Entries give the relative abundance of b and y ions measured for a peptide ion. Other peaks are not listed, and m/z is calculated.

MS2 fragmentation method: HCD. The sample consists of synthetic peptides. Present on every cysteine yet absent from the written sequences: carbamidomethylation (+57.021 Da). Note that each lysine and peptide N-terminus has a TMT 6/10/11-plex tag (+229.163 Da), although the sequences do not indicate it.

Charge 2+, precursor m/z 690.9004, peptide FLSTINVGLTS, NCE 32
106.0499/0.01 (y(1))
207.0975/0.20 (y(2))
377.2386/0.06 (b(1))
490.3227/0.08 (b(2))
577.3547/0.09 (b(3))
678.4024/0.45 (b(4))
791.4865/0.46 (b(5))
905.5294/1.00 (b(6))
1004.5978/0.35 (b(7))
1061.6193/0.89 (b(8))
1174.7034/0.16 (b(9))

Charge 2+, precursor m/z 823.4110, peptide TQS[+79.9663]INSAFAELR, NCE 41
175.1190/0.73 (y(1))
288.2030/1.00 (y(2))
331.2179/0.42 (b(1))
417.2456/0.06 (y(3))
459.2765/0.25 (b(2))
488.2827/0.07 (y(4))
635.3511/0.10 (y(5))
706.3882/0.09 (y(6))
793.4203/0.11 (y(7))
853.4018/0.02 (b(5))
907.4632/0.15 (y(8))
1020.5472/0.14 (y(9))

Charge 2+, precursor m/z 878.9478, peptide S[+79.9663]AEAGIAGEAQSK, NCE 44
376.2757/0.81 (y(1))
397.1686/0.43 (b(1))
463.3078/1.00 (y(2))
468.2057/0.03 (b(2))
591.3663/0.34 (y(3))
597.2483/0.21 (b(3))
645.3486/0.79 (y(11)++)
662.4034/0.50 (y(4))
668.2854/0.08 (b(4))
725.3068/0.12 (b(5))
791.4460/0.05 (y(5))
838.3909/0.05 (b(6))
848.4675/0.28 (y(6))
919.5046/0.27 (y(7))
1032.5887/0.04 (y(8))
1089.6101/0.05 (y(9))
1160.6472/0.05 (y(10))

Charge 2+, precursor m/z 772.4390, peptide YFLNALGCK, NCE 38
376.2757/0.37 (y(1))
393.2336/1.00 (b(1))
446.2496/0.05 (y(6)++)
536.3064/0.23 (y(2))
540.3019/0.78 (b(2))
593.3278/0.84 (y(3))
653.3860/0.40 (b(3))
706.4119/0.42 (y(4))
767.4290/0.55 (b(4))
777.4490/0.34 (y(5))
838.4661/0.45 (b(5))
891.4919/0.36 (y(6))
951.5501/0.24 (b(6))
1004.5760/0.23 (y(7))
1008.5716/0.09 (b(7))
1151.6444/0.27 (y(8))
1168.6022/0.04 (b(8))

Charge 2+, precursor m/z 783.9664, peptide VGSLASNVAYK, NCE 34
329.2386/0.98 (b(1))
376.2757/1.00 (y(1))
386.2601/0.28 (b(2))
473.2921/0.48 (b(3))
539.3391/0.81 (y(2))
586.3762/0.58 (b(4))
610.3762/0.85 (y(3))
657.4133/0.68 (b(5))
709.4446/0.27 (y(4))
744.4453/0.28 (b(6))
823.4875/0.26 (y(5))
858.4882/0.59 (b(7))
910.5195/0.64 (y(6))
957.5566/0.56 (b(8))
981.5566/0.54 (y(7))
1028.5938/0.58 (b(9))
1094.6407/0.18 (y(8))
1181.6727/0.16 (y(9))
1191.6571/0.26 (b(10))
1238.6942/0.68 (y(10))

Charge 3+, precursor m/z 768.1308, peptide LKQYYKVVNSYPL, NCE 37
229.1547/1.00 (y(2))
343.2543/0.05 (b(1))
350.7597/0.03 (b(2)++)
392.2180/0.03 (y(3))
414.7890/0.06 (b(3)++)
496.3207/0.05 (b(4)++)
577.8524/0.03 (b(5)++)
700.5121/0.03 (b(2))
756.4813/0.24 (b(6)++)
806.0155/0.19 (b(7)++)
828.5707/0.02 (b(3))
855.5497/0.16 (b(8)++)
912.5712/0.30 (b(9)++)
956.0872/0.23 (b(10)++)
991.6341/0.01 (b(4))
1037.6189/0.04 (b(11)++)
1154.6974/0.02 (b(5))

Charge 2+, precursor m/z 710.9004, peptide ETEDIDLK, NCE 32
359.2128/0.27 (b(1))
376.2757/0.27 (y(1))
460.2605/0.09 (b(2))
489.3598/1.00 (y(2))
589.3031/0.15 (b(3))
604.3867/0.15 (y(3))
704.3300/0.62 (b(4))
717.4708/0.37 (y(4))
817.4141/0.13 (b(5))
832.4977/0.13 (y(5))
932.4410/0.89 (b(6))
961.5403/0.08 (y(6))
1045.5251/0.16 (b(7))
1062.5880/0.25 (y(7))

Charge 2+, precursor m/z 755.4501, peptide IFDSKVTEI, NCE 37
132.1019/0.01 (y(1))
343.2543/0.90 (b(1))
490.3227/0.21 (b(2))
525.3234/0.48 (b(5)++)
574.8576/0.35 (b(6)++)
605.3496/1.00 (b(3))
625.3815/0.27 (b(7)++)
689.9028/0.50 (b(8)++)
692.3817/0.09 (b(4))
818.5185/0.06 (y(5))
905.5505/0.52 (y(6))
1020.5775/0.14 (y(7))
1049.6395/0.02 (b(5))
1167.6459/0.35 (y(8))

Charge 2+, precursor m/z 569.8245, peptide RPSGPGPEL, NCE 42
132.1019/0.13 (y(1))
261.1445/0.06 (y(2))
314.1924/0.41 (b(4)++)
358.1973/0.50 (y(3))
362.7188/0.27 (b(5)++)
386.2713/0.42 (b(1))
391.2296/0.67 (b(6)++)
415.2187/0.09 (y(4))
439.7559/0.55 (b(7)++)
483.3241/0.02 (b(2))
504.2772/1.00 (b(8)++)
512.2715/0.30 (y(5))
569.2930/0.15 (y(6))
627.3776/0.32 (b(4))
656.3250/0.02 (y(7))
724.4304/0.06 (b(5))
781.4518/0.56 (b(6))
1007.5472/0.05 (b(8))

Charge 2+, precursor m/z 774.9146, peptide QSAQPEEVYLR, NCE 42
175.1190/1.00 (y(1))
288.2030/0.14 (y(2))
358.2288/0.58 (b(1))
445.2608/0.39 (b(2))
451.2664/0.12 (y(3))
516.2979/0.38 (b(3))
550.3348/0.24 (y(4))
644.3565/0.67 (b(4))
679.3774/0.12 (y(5))
808.4199/0.01 (y(6))
870.4518/0.09 (b(6))
905.4727/0.14 (y(7))
999.4944/0.15 (b(7))
1033.5312/0.02 (y(8))
1098.5629/0.04 (b(8))
1104.5684/0.04 (y(9))
1191.6005/0.08 (y(10))

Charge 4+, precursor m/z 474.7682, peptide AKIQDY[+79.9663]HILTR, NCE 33
175.1190/0.08 (y(1))
276.1666/0.08 (y(2))
320.2005/0.12 (y(5)++)
329.7362/0.04 (b(2)++)
386.2783/0.05 (b(3)++)
389.2507/0.41 (y(3))
441.7153/0.43 (y(6)++)
450.3076/0.06 (b(4)++)
465.5793/0.26 (b(7)+++)
499.2288/0.01 (y(7)++)
502.3347/0.33 (y(4))
503.2740/0.03 (b(8)+++)
507.8210/1.00 (b(5)++)
574.6512/0.02 (b(10)+++)
629.3359/0.14 (b(6)++)
639.3937/0.04 (y(5))
697.8653/0.09 (b(7)++)